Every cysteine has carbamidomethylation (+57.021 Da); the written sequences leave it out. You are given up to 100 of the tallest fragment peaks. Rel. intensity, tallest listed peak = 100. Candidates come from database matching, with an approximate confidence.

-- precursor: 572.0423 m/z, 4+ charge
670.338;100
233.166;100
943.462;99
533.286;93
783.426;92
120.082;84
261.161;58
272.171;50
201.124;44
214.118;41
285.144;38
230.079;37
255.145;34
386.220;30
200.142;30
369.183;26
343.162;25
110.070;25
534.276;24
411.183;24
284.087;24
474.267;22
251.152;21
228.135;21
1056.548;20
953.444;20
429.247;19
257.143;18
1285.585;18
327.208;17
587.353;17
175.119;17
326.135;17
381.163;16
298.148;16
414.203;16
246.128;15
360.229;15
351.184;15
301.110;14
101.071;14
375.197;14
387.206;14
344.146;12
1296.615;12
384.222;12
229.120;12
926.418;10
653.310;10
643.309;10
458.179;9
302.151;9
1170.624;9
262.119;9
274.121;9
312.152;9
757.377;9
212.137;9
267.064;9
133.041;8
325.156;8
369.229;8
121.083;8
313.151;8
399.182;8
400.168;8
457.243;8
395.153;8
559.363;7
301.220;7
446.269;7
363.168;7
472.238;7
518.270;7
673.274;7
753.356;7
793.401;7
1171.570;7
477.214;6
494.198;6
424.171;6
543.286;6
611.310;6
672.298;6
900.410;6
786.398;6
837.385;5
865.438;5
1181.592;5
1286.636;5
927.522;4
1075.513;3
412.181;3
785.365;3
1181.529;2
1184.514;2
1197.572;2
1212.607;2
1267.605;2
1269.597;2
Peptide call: FIVNLGQDIDNLCLHFNPR
How sure: 0.99
Modified residues: only the fixed ones
Calculated mass: 2284.1423 Da
Mass error: -1.0 ppm
Matched intensity: 68%
Backbone bonds with an ion: 14 of 18
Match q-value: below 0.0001
Precursor neutral mass: 2284.140 Da
Fragment assignments:
Q immonium	101.071
H immonium	110.070
F immonium	120.082
y1	175.119
internal-DI-CO	201.124
internal-VN	214.118
internal-NL	228.135
internal-DI	229.120
internal-DN	230.079
a2	233.166
internal-LC-CO	246.128
internal-LH	251.152
y2-NH3	255.145
b2	261.161
internal-FN	262.119
y2	272.171
internal-LC	274.121
internal-IDN	343.162
internal-DID	344.146
b3	360.229
y3-NH3	369.183
y3	386.220
internal-LCL	387.206
internal-CLH	411.183
internal-LGQD	414.203
b4-NH3	457.243
y7(2+)	472.238
b4	474.267
y4	533.286
a5	559.363
b5	587.353
y10(2+)	643.309
y5-NH3	653.310
y5	670.338
y12(2+)	757.377
y6	783.426
y7-NH3	926.418
y7	943.462
y8	1056.548
b11-NH3	1212.607
y10-H2O	1267.605

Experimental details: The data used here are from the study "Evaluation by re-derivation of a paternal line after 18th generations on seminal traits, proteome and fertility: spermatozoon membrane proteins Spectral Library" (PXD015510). The sample derives from Oryctolagus cuniculus cuniculus. The sample: strain: paternal line R; material: spermatozoa. The protease used was trypsin. Note that the instrument was TripleTOF 5600.